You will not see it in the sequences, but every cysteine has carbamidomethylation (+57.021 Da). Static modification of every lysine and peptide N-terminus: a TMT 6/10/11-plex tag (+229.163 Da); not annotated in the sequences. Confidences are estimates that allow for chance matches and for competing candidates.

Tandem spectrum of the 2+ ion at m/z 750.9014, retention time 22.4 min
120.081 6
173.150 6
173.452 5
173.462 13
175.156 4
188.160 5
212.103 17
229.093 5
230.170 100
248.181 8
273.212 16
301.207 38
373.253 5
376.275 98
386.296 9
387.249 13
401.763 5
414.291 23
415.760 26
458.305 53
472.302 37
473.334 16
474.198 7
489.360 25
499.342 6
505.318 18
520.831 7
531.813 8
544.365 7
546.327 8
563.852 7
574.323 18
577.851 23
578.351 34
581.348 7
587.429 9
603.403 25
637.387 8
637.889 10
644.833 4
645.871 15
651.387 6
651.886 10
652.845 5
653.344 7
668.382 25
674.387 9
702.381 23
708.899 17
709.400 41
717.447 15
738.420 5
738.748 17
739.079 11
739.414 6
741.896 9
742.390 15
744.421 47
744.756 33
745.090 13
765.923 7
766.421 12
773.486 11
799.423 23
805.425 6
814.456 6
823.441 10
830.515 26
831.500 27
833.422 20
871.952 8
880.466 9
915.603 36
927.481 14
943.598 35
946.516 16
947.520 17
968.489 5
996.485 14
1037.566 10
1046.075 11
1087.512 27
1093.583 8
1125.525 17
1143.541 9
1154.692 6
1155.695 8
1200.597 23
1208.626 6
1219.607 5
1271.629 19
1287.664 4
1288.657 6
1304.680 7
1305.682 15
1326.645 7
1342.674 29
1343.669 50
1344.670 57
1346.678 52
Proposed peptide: ALCQMYEK (99%)
PTMs: only the fixed ones; Molecular formula: C60[13C]8H111N13[15N]2O18S2; Theoretical neutral mass: 1499.7882 Da; Protein match: TBC1 domain family member 21 (TBC1D21, Q8IYX1); Position in protein: 96-103; Species: Homo sapiens; Observed mass: 1499.788 Da; Stretches of unproven order: none
Identified fragments: cleaved tag = 230.170, a1 = 273.212, b1 = 301.207, y1 = 376.275, a2 = 386.296, b2 = 414.291, y2 = 505.318, a3 = 546.327, b3 = 574.323, y3 = 668.382, a4 = 674.387, b4 = 702.381, precursor-H2O²⁺ = 741.896, precursor-NH3²⁺ = 742.390, y4 = 799.423, a5 = 805.425, b5 = 833.422, y5 = 927.481, a6 = 968.489, b6 = 996.485, y6 = 1087.512, b7 = 1125.525, y7 = 1200.597
Probable second peptide in the scan: KGEGLPNFDNNNIK, charge 3, m/z 749.76; its peaks: y2 = 489.360, y3 = 603.403, y4 = 717.447, b4 = 830.515, b5 = 943.598, y6 = 946.516, y7 = 1093.583, b7 = 1154.692, y9 = 1304.680

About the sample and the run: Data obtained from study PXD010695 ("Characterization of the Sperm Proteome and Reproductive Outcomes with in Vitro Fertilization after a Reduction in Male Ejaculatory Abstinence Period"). Sample from Homo sapiens. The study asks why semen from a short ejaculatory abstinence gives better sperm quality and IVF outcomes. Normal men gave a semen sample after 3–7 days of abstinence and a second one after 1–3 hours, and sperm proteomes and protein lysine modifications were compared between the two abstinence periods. Recorded for this sample: material: sperm from semen; clinical group: normal. Proteolytic enzyme: trypsin. Which instrument and fragmentation? Orbitrap Fusion and HCD.